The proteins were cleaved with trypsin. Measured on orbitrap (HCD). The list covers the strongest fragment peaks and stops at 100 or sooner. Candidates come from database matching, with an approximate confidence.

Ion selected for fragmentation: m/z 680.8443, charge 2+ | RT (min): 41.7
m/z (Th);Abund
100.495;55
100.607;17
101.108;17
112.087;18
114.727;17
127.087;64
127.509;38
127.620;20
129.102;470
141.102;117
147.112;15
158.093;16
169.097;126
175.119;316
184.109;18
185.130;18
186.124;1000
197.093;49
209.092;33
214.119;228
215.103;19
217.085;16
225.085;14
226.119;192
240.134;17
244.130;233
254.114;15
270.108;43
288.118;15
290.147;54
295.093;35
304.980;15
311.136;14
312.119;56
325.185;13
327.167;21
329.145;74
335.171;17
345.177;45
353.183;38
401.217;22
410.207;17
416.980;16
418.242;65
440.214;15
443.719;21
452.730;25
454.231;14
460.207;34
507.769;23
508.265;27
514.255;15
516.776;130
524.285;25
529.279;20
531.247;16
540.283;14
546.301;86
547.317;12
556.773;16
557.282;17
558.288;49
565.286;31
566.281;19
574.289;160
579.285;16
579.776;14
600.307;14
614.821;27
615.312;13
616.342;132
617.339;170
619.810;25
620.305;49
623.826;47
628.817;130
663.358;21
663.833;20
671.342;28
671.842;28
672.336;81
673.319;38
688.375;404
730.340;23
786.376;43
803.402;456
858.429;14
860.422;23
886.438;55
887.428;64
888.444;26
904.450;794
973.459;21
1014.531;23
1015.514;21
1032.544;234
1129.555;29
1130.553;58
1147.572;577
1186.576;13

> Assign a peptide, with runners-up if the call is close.
NVDKTDAAQKDR
Probability: 99%

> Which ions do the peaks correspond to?
175.119 y(1) +R; 290.147 y(2) +D; 418.242 y(3) +K; 546.301 y(4) +Q; 617.339 y(5) +A; 688.375 y(6) +A; 803.402 y(7) +D; 904.450 y(8) +T; 452.730 y(8)(2+); 1032.544 y(9) +K; 516.776 y(9)(2+); 1147.572 y(10) +D; 574.289 y(10)(2+); 623.826 y(11)(2+) +V; 214.119 b(2) +NV; 329.145 b(3) +D; 558.288 b(5) +KT; 673.319 b(6) +D; 1186.576 b(11); 158.093 y(1)-17; 401.217 y(3)-17; 529.279 y(4)-17; 600.307 y(5)-17; 671.342 y(6)-17; 786.376 y(7)-17; 886.438 y(8)-18; 887.428 y(8)-17; 443.719 y(8)-18(2+); 1014.531 y(9)-18; 1015.514 y(9)-17; 507.769 y(9)-18(2+); 508.265 y(9)-17(2+); 1129.555 y(10)-18; 1130.553 y(10)-17; 565.286 y(10)-18(2+); 614.821 y(11)-18(2+); 615.312 y(11)-17(2+); 197.093 b(2)-17; 311.136 b(3)-18; 312.119 b(3)-17; 440.214 b(4)-17; 540.283 b(5)-18; 186.124 a(2); 671.842 parent-18(2+); 672.336 parent-17(2+); 215.103 int. VD; 244.130 int. DK; 270.108 int. TDA-18; 288.118 int. TDA; 327.167 int. DKT-18; 345.177 int. DKT; 460.207 int. DKTD; 101.108 immonium K; 112.087 immonium R-17

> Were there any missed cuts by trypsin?
Uncut after K4 and K10; total 2.